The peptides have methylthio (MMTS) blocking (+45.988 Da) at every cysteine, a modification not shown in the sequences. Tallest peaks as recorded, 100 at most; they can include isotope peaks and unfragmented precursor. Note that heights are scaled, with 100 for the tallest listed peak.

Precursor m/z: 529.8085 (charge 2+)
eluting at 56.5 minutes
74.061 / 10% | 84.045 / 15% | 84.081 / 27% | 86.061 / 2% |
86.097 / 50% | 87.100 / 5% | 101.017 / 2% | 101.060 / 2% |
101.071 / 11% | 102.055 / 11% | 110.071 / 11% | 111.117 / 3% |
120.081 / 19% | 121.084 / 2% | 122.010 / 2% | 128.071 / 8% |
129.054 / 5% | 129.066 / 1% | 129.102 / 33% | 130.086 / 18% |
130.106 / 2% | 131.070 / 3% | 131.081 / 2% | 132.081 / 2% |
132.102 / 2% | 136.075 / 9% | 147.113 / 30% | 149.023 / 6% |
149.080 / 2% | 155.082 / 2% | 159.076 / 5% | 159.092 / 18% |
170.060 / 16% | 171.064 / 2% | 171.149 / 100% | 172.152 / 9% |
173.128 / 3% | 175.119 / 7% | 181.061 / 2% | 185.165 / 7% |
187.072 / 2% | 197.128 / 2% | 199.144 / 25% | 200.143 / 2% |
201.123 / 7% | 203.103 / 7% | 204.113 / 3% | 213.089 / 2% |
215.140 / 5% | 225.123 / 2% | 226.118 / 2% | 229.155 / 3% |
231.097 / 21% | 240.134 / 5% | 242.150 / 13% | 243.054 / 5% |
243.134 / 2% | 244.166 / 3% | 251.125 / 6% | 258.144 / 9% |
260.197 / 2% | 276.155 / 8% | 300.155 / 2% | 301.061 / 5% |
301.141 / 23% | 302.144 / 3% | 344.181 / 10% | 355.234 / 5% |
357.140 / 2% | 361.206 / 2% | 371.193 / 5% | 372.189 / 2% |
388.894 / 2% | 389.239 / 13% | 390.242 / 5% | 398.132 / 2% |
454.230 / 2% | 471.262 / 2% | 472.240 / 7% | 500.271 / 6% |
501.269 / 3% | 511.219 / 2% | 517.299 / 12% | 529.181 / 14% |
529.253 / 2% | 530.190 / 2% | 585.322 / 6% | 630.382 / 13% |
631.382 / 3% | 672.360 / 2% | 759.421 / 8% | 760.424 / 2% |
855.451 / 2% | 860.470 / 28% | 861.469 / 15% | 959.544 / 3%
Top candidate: VVTEIQLEK
P(correct): 0.99
PTMs: none
Chemical formula: C47H83N11O16
Calculated monoisotopic mass: 1057.6019 Da
Precursor error: +0.5 ppm
Bonds covered: 8 of 8
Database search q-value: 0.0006
Protein's organism: Homo sapiens
Precursor neutral mass: 1057.602 Da
Ions assigned:
ion	m/z
y1	147.11
y2	276.16
y3	389.24
y4	517.30
y5	630.38
y6	759.42
y7	860.47
y8	959.54
b2	199.14
y1-H2O	129.10
y1-NH3	130.09
y2-H2O	258.14
y4-NH3	500.27
a2	171.15
internal-VT-CO	173.13
internal-VT	201.12
internal-TE-CO	203.10
internal-TE-H2O	213.09
internal-EI-CO	215.14
internal-EI-H2O	225.12
internal-TE	231.10
internal-IQ	242.15
internal-EI	243.13
internal-TEI	344.18
internal-IQL	355.23
internal-EIQ	371.19
internal-TEIQ	472.24
imm(T)	74.06
imm(E-H2O)	84.05
imm(K-NH3)	84.08
imm(L/I)	86.10
imm(Q)	101.07
imm(E)	102.06
imm(L/I) M+1	87.10
y1-H2O M+1	130.11
a2 M+1	172.15
y3 M+1	390.24
y5 M+1	631.38
y6 M+1	760.42
y7 M+1	861.47

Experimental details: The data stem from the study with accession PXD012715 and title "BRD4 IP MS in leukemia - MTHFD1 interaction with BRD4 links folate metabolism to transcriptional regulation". The analysed material came from Homo sapiens. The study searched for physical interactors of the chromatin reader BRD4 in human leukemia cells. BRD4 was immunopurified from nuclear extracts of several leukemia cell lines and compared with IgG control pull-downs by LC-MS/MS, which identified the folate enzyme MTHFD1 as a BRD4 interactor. Sample conditions: material: nuclear extract of leukemia cells; extract: BRD4 immunopurification, on-bead digest. enzyme=trypsin. Fragmentation was carried out by HCD, with Q Exactive as the instrument.